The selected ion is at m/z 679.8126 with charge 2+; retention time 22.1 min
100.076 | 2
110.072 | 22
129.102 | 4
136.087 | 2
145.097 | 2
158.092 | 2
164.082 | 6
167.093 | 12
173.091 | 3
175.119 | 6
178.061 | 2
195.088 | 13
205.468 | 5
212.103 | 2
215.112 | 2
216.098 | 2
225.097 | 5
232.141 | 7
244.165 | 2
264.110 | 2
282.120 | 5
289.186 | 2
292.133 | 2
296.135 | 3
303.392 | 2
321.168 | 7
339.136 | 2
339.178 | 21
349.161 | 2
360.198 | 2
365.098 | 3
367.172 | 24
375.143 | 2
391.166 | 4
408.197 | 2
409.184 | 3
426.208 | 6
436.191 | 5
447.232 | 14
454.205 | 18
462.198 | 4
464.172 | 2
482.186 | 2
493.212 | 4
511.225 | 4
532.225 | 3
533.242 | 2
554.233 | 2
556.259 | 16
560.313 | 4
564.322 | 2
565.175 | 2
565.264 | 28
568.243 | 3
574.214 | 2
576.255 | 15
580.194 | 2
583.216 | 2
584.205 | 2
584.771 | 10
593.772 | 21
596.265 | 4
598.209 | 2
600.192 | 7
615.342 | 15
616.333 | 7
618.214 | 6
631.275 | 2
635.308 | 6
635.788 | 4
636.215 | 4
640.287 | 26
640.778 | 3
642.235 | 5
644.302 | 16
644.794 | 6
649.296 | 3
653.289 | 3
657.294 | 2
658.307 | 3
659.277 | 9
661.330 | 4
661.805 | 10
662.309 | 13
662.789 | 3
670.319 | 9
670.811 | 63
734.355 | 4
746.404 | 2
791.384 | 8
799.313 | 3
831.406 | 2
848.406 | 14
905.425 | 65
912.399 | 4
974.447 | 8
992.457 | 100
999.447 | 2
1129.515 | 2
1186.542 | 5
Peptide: ATGHSGGGC(+71.04)ISQGR
Chance of being right: 0.90
Modifications: propionamide on C9
Chemical formula: C52H87N21O20S
Monoisotopic mass: 1357.6157 Da
Precursor mass error: -3.7 ppm
Explained intensity: 70%
Bonds covered: 13 of 13
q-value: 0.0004
Species: Homo sapiens
Order not shown by the fragments: none
Annotated peaks:
175.119  y1
232.141  y2
360.198  y3
447.232  y4
560.313  y5
734.355  y6
791.384  y7
848.406  y8
905.425  y9
992.457  y10
1129.515  y11
565.264  y11^2+
1186.542  y12
593.772  y12^2+
644.302  y13^2+
173.091  b2
367.172  b4
454.205  b5
511.225  b6
568.243  b7
799.313  b9
912.399  b10
158.092  y1-NH3
215.112  y2-NH3
974.447  y10-H2O
556.259  y11-H2O^2+
584.771  y12-H2O^2+
635.788  y13-NH3^2+
212.103  b3-H2O
349.161  b4-H2O
436.191  b5-H2O
493.212  b6-H2O
145.097  a2
339.178  a4
426.208  a5
670.811  parent-H2O^2+
167.093  int. GH-CO
195.088  int. GH
216.098  int. SQ
225.097  int. HS
264.110  int. GHS-H2O
282.120  int. GHS
296.135  int. TGH
110.072  imm(H)

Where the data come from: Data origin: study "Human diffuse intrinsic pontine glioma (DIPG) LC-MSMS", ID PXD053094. Material from Homo sapiens was analysed. Recorded for this sample: material: anti-Flag immunoprecipitate from whole-cell lysate; extract: Flag affinity pull-down, SDS-PAGE gel bands. The digesting enzyme was trypsin. Instrument = Q Exactive HF; fragmentation = HCD.